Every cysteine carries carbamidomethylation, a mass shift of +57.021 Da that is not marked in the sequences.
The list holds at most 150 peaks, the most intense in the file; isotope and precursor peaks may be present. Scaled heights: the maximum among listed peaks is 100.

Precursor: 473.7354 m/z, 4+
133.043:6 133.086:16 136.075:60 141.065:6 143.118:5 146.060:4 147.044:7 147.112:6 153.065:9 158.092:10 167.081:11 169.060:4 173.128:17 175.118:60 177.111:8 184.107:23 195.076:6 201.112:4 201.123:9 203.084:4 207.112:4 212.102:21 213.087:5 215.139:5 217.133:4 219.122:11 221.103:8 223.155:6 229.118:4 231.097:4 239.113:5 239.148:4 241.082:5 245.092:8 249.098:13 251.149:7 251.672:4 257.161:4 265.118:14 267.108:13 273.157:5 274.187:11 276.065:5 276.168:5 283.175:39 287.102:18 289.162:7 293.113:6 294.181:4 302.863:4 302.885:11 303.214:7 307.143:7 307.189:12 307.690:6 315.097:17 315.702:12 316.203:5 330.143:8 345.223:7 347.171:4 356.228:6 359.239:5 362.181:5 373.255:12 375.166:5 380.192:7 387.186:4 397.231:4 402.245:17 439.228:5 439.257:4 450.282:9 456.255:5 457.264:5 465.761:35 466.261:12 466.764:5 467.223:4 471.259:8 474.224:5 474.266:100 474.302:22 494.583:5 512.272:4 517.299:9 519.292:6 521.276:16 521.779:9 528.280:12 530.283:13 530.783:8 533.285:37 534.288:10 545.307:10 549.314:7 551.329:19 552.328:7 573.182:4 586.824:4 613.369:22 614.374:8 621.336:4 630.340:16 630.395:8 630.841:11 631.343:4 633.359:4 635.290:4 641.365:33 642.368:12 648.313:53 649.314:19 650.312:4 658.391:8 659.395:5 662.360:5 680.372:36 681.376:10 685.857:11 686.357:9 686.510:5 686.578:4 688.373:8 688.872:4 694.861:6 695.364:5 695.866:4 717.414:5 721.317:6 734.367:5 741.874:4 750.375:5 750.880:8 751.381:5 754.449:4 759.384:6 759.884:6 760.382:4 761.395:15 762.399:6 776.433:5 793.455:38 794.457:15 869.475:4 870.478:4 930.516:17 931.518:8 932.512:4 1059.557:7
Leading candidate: [Delta:H(2)C(2)]-NAYEESLEHLETFKR (high, 85%)
Calculated mass: 1890.9112 Da; Bonds covered: 14 of 14; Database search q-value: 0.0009; Observed mass: 1890.912 Da; Order not fixed by the main ion series: none
Ion assignments: 136.075 [imm. Y]; 175.118 [y(1)]; 793.455 [y(6)]; 680.372 [y(5)]; 465.761 [y(7)(2+)]; 184.107 [a(2)]; 212.102 [b(2)]; 551.329 [y(4)]; 930.516 [y(7)]; 173.128 [int. SL-CO]; 521.276 [y(8)-H2O(2+)]; 630.340 [y(10)(2+)]; 794.457 [y(6) 13C]; 265.118 [int. YE-CO]; 249.098 [int. EH-H2O]; 530.283 [y(8)(2+)]; 267.108 [int. EH]; 466.261 [y(7)(2+) 13C]; 630.841 [y(10)(2+) 13C]; 685.857 [y(11)-H2O(2+)]; 681.376 [y(5) 13C]; 158.092 [y(1)-NH3]; 450.282 [y(3)]; 521.779 [y(8)-H2O(2+) 13C]; 201.123 [int. SL]; 686.357 [y(11)-H2O(2+) 13C]; 530.783 [y(8)(2+) 13C]; 750.880 [y(12)-H2O(2+) 13C]; 931.518 [y(7) 13C]; 380.192 [y(12)(4+)]; 303.214 [y(2)]; 251.149 [int. HL]; 552.328 [y(4) 13C]; 1059.557 [y(8)]; 195.076 [b(2)-NH3]; 223.155 [int. HL-CO]; 694.861 [y(11)(2+)]; 759.384 [y(12)(2+)]; 759.884 [y(12)(2+) 13C]; 141.065 [b(1)]; 293.113 [int. YE]; 466.764 [y(7)(2+) 13C2]; 695.364 [y(11)(2+) 13C]; 276.168 [y(4)(2+)]; 751.381 [y(12)-H2O(2+) 13C2]; 662.360 [y(5)-H2O]; 213.087 [int. ET-H2O]; 239.113 [int. EH-CO]; 750.375 [y(12)-H2O(2+)]; 776.433 [y(6)-NH3]; 375.166 [b(3)]; 586.824 [y(9)(2+)]; 621.336 [y(10)-H2O(2+)]; 347.171 [a(3)]; 217.133 [y(3)-NH3(2+)]; 231.097 [int. ET]; 467.223 [int. SLEH]; 631.343 [y(10)(2+) 13C2]; 760.382 [y(12)(2+) 13C2]; 397.231 [y(6)(2+)]; 695.866 [y(11)(2+) 13C2]

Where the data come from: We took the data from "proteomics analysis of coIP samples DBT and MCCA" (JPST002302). organism=Mus musculus. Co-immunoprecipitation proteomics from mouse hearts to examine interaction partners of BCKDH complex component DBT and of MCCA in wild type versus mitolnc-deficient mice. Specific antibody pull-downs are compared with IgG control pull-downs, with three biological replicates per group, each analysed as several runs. Protease for the digest: trypsin. Fragmentation: HCD; instrument: Q Exactive.